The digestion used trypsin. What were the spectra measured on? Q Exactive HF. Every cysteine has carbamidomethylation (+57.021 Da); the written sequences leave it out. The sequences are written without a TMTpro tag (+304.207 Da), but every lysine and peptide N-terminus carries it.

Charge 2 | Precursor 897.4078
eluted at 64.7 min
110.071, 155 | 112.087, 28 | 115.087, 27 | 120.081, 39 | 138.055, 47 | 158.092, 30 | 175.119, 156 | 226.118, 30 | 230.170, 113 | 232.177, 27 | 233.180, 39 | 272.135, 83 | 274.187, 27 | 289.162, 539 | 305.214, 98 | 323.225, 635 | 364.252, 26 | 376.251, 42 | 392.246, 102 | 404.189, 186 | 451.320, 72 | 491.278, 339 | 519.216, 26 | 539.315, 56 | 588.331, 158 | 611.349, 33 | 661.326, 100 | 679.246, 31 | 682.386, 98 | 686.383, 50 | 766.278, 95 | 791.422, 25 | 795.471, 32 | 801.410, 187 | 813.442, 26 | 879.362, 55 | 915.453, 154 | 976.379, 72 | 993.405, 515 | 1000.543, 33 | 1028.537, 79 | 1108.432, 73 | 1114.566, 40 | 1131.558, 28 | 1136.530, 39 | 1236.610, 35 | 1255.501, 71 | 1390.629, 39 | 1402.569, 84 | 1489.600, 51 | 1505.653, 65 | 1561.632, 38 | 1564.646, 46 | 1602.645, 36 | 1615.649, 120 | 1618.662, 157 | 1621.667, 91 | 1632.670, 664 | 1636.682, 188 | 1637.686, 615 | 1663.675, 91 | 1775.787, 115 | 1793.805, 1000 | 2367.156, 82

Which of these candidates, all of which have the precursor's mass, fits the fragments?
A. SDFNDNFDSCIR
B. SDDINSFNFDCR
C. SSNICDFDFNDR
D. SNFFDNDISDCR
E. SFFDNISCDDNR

Candidate E: SFFDNISCDDNR.

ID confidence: 0.99
Matched peaks:
y1+	175.12
y2+	289.16
y3+	404.19
y4+	519.22
y5+	679.25
y6+	766.28
y7+	879.36
y8+	993.41
y9+	1108.43
y10+	1255.50
y11+	1402.57
b1+	392.25
b2+	539.32
b3+	686.38
b4+	801.41
b5+	915.45
b6+	1028.54
b9+	1390.63
b10+	1505.65
y1-NH3+	158.09
y2-NH3+	272.14
y8-NH3+	976.38
a1+	364.25
a6+	1000.54
p+	1793.81
immonium R-NH3	112.09
immonium F	120.08
whole tag	305.21